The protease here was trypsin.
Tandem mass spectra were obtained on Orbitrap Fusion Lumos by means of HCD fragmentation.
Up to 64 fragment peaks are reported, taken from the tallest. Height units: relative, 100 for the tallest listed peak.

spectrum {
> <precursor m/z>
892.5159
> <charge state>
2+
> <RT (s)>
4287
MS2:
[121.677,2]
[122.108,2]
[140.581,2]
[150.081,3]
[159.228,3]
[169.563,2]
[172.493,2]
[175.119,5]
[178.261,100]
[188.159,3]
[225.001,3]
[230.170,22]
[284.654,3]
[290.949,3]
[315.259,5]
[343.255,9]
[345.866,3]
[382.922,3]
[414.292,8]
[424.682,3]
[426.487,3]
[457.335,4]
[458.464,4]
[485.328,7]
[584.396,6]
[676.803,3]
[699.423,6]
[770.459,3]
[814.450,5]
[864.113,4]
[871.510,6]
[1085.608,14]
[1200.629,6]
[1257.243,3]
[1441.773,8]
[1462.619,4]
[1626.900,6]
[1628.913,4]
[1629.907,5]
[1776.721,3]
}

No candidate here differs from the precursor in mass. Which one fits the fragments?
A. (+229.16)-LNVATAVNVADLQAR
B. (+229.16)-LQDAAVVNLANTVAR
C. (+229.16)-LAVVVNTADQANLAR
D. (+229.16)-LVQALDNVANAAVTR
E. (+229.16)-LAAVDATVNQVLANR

E, peptide (+229.16)-LAAVDATVNQVLANR.

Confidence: very high, 99%
Fragment assignments: 175.119 y1, 814.450 y7, 1085.608 y10, 1200.629 y11, 1441.773 y14, 343.255 b1, 414.292 b2, 485.328 b3, 584.396 b4, 699.423 b5, 770.459 b6, 871.510 b7, 315.259 a1, 457.335 a3, 230.170 tag ion